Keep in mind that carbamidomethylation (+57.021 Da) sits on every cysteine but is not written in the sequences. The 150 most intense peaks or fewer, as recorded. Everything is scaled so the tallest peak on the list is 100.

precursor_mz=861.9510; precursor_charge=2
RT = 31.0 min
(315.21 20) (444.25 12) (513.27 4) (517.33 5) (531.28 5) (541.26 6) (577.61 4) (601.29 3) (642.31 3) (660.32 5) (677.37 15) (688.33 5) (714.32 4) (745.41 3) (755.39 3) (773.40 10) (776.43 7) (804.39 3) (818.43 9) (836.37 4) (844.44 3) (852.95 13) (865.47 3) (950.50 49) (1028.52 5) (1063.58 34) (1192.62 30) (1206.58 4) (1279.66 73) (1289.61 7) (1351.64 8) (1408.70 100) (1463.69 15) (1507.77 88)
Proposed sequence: SKVESELSSVCSGILK
Confidence in the match: confident
Calculated monoisotopic mass: 1721.8870 Da
Stretches of unproven order: C11-I14, L15-K16
What each peak is:
677.37 y6
776.43 y7
950.50 y9
1063.58 y10
1192.62 y11
1279.66 y12
1408.70 y13
1507.77 y14
818.43 y15²⁺
444.25 b4
531.28 b5
660.32 b6
773.40 b7
1463.69 b14
513.27 b5-H2O
642.31 b6-H2O
755.39 b7-H2O
1028.52 b10-H2O
745.41 a7
852.95 precursor-H2O²⁺

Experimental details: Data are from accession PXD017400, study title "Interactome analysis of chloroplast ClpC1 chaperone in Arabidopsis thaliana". Organism: Arabidopsis thaliana. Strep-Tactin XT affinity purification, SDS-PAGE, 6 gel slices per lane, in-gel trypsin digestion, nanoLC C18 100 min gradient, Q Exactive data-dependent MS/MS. The sample: material: rosette leaf, StrepTactin affinity eluate. Proteolysis: trypsin. The mass spectrometer used for acquisition was Q Exactive.